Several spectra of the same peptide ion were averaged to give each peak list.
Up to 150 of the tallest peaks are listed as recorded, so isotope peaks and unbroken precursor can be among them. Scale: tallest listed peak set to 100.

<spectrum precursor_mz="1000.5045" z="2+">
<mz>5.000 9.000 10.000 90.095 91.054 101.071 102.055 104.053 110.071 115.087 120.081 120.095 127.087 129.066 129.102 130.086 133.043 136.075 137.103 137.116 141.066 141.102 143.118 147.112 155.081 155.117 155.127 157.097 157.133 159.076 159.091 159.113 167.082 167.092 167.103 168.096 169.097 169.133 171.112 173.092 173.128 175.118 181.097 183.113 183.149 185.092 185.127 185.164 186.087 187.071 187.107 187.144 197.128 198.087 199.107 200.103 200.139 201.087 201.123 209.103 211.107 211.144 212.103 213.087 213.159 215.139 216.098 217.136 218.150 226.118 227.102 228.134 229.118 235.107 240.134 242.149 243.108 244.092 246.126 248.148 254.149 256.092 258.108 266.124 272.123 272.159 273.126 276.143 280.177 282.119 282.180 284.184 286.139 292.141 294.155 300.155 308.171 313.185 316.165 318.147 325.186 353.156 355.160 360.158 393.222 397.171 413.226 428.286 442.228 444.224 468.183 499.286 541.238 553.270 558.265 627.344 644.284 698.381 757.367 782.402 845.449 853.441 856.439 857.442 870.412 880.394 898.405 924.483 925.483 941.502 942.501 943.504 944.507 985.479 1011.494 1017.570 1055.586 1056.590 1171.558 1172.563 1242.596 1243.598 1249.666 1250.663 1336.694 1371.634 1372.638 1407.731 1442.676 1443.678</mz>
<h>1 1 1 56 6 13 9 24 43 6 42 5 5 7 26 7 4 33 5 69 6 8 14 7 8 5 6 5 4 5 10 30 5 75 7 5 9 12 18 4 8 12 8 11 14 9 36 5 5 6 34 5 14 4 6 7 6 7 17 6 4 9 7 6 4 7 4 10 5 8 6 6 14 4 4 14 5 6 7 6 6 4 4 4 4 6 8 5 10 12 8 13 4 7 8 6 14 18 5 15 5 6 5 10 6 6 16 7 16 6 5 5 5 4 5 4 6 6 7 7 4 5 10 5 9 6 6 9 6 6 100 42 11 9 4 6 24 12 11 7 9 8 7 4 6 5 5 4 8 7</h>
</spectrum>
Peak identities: 110.071 immonium H, 120.081 immonium F, 187.107 b2, 159.113 a2, 104.053 immonium M, 413.226 b4-H2O, 318.147 b3, 101.071 immonium Q, 169.097 b2-H2O, 870.412 a8, 880.394 b8-H2O, 898.405 b8, 1011.494 b9
ID: SVMIDASH(+57.02)LPFAQNISR(+57.02)
Confidence: tentative, 55%
Other possibilities: other [tentative, 45%]

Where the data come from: Species sampled: Escherichia coli. Fragmentation used: HCD.